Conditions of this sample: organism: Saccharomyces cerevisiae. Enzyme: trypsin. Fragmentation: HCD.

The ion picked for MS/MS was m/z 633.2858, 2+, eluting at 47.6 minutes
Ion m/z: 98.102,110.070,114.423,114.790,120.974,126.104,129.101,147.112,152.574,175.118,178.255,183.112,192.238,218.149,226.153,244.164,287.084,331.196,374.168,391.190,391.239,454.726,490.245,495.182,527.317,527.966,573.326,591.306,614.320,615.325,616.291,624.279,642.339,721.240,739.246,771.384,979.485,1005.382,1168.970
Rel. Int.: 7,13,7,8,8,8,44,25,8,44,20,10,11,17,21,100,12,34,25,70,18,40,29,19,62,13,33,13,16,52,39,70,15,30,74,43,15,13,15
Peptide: [+42.0106]-EDAHEDPVSPK
Estimated probability: 0.85
Competing matches: another sequence or form (confidence 0.15)
Modifications: acetylation on the N-terminus
Formula: C53H80N14O22
Share of listed intensity explained: 59%
Bonds covered: 8 of 10
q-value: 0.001
Stretches of unproven order: E1-D2, P7-V8
Fragment annotation:
244.16 y2
739.25 b6
624.28 precursor-H2O 2+
527.32 y5
129.10 y1-H2O
771.38 y7
454.73 y8 2+
331.20 y3
721.24 b6-H2O
490.25 y9 2+
147.11 y1
226.15 y2-H2O
495.18 b4
642.34 y6
979.49 y9
110.07 imm(H)
287.08 b2